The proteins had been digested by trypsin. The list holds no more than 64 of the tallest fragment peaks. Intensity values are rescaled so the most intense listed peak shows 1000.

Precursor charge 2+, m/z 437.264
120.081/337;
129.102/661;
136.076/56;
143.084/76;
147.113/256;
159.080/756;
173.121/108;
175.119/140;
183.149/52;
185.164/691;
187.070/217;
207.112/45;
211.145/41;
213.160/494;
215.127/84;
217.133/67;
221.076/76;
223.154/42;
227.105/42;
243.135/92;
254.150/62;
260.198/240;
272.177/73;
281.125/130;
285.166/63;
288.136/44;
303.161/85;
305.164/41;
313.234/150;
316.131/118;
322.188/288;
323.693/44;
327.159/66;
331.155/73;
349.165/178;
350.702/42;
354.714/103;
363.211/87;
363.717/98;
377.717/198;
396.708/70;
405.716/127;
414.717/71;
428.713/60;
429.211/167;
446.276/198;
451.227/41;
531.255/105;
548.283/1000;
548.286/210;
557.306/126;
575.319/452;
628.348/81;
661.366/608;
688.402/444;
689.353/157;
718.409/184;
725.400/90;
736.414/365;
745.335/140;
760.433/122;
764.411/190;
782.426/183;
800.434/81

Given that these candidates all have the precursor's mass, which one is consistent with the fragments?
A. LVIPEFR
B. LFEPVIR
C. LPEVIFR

Result: A, LVIPEFR. The b and y ions that match come to 7 for A, 2 for B and 4 for C.

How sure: 99%
Marked peaks: 120.081 [imm. F] | 175.119 [y1] | 185.164 [a2] | 213.160 [b2] | 305.164 [y2-17] | 322.188 [y2] | 451.227 [y3] | 531.255 [y4-17] | 548.283 [y4] | 661.366 [y5] | 760.433 [y6]